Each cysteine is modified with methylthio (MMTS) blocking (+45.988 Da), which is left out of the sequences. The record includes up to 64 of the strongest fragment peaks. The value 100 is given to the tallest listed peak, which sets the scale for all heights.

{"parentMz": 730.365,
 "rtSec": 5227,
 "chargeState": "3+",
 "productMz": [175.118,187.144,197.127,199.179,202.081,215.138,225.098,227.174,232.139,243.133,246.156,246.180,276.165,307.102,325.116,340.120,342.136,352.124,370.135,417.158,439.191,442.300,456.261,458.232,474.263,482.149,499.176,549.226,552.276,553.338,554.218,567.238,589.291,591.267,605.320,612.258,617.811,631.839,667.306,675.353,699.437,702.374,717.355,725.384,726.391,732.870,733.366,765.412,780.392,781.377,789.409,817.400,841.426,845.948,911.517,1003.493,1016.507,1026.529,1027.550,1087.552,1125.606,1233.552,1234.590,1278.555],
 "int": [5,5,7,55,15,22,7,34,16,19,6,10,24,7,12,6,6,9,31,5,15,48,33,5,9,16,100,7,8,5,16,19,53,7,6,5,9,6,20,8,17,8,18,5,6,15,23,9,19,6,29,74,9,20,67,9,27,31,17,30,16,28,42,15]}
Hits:
1) [-17.0265]-QGSNELLDSHVDPDEKPVVK, probability 99%
Modifications: cyclisation to pyroglutamate on the N-terminus
Calculated mass: 2188.0648 Da
Share of listed intensity explained: 41%
Bond coverage: 12 of 19
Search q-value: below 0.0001
Protein match: Nonsense-mediated mRNA decay protein 5 (NMD5, P46970)
Protein's organism: Saccharomyces cerevisiae
Observed mass: 2188.073 Da
Ion assignments: y2 at 246.180, b4-H2O at 352.124, b4 at 370.135, int(DSHV) at 439.191, y4 at 442.300, y8++ at 456.261, b5-NH3 at 482.149, b5 at 499.176, b6 at 612.258, y11++ at 631.839, y12++ at 675.353, y6 at 699.437, y13++ at 732.870, y13++ 13C at 733.366, y14++ at 789.409, y15++ at 845.948, y8 at 911.517, y9 at 1026.529, y10 at 1125.606, b12 at 1278.555

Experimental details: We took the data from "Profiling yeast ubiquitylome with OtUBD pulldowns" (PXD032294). Organism of origin: Saccharomyces cerevisiae. Conditions of this sample: material: whole cell lysate, affinity pulldown eluate; medium: YPD; time: mid-exponential phase. The protease here was trypsin. Run on Q Exactive.